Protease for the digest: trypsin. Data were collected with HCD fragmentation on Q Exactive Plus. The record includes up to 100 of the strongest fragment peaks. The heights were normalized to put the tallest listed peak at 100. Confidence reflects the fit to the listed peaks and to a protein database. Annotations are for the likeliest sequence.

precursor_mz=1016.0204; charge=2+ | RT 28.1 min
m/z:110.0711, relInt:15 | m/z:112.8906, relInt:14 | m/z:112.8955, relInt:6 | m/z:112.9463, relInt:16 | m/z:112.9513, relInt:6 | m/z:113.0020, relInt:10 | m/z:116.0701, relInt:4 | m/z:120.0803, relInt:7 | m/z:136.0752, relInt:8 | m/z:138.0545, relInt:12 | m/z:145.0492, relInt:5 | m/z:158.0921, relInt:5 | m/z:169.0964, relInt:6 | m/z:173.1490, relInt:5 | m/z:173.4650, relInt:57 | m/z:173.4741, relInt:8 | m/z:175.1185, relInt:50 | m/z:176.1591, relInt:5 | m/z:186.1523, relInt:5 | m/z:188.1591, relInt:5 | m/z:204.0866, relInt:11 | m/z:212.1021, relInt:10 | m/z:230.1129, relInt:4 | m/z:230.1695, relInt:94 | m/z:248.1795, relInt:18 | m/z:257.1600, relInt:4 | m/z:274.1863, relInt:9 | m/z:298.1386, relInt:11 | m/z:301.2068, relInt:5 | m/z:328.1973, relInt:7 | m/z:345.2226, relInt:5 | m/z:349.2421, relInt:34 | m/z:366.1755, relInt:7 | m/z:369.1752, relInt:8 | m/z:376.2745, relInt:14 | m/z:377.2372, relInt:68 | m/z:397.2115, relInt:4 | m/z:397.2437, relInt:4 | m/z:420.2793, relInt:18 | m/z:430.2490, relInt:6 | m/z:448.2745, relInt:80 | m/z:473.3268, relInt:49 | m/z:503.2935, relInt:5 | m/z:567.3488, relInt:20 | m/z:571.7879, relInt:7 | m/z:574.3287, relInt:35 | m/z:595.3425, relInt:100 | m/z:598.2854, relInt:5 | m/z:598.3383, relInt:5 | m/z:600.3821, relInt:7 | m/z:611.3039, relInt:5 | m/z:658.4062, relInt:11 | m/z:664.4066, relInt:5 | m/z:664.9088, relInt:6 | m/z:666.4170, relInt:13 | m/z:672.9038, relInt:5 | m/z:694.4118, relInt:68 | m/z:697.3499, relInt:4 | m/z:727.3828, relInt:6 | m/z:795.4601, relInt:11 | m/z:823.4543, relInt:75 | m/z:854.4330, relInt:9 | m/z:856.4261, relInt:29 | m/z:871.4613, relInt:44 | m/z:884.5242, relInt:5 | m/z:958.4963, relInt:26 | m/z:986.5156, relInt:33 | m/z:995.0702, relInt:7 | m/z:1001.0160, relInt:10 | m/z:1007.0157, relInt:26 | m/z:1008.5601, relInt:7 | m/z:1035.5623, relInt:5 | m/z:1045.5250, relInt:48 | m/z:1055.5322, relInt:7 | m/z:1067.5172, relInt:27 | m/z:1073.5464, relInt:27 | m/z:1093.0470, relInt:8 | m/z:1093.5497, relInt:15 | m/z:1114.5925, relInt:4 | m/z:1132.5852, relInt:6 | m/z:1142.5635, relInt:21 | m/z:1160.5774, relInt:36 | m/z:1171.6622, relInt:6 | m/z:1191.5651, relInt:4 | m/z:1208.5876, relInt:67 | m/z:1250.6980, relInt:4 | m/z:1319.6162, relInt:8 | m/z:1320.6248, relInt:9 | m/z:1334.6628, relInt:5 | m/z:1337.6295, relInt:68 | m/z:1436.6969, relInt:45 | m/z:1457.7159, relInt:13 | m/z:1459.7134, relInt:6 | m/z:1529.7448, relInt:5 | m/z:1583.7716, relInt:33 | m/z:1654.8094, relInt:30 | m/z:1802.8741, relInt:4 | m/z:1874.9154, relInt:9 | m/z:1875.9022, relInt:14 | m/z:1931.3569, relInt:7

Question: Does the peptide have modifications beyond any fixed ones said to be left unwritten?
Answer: Yes. Modification list: a TMT 6/10/11-plex tag on the N-terminus.

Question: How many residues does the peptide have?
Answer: Peptide length = 17 residues.

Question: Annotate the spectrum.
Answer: 175.1185 is y1, 274.1863 is y2, 345.2226 is y3, 503.2935 is y5, 574.3287 is y6, 871.4613 is y9, 958.4963 is y10, 1045.5250 is y11, 1208.5876 is y12, 1337.6295 is y13, 1436.6969 is y14, 1583.7716 is y15, 1654.8094 is y16, 377.2372 is b1, 448.2745 is b2, 595.3425 is b3, 694.4118 is b4, 823.4543 is b5, 986.5156 is b6, 1073.5464 is b7, 1160.5774 is b8, 1457.7159 is b11, 158.0921 is y1-17, 257.1600 is y2-17, 328.1973 is y3-17, 854.4330 is y9-17, 1191.5651 is y12-17, 1319.6162 is y13-18, 1055.5322 is b7-18, 1142.5635 is b8-18, 349.2421 is a1, 420.2793 is a2, 567.3488 is a3, 666.4170 is a4, 795.4601 is a5, 1132.5852 is a8, 1007.0157 is precursor-18^2+, 169.0964 is internal PA, 212.1021 is internal ASA-18, 230.1129 is internal ASA, 298.1386 is internal PAE, 369.1752 is internal PAEA, 120.0803 is Imm-F, 136.0752 is Imm-Y, 230.1695 is intact tag, 1320.6248 is y13-18 isotope

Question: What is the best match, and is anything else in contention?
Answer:
1. (tmt)-FAFVEYSSPAEASAAVR (99%)

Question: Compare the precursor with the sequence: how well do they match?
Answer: We calculate m/z 1016.0229, so the error is -2.4 ppm.

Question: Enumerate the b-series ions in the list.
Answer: b1, b2, b3, b4, b5, b6, b7, b8 and b11.

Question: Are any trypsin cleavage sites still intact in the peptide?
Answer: No site was missed.

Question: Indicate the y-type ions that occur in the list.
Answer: y1, y2, y3, y5, y6, y9, y10, y11, y12, y13, y14, y15 and y16.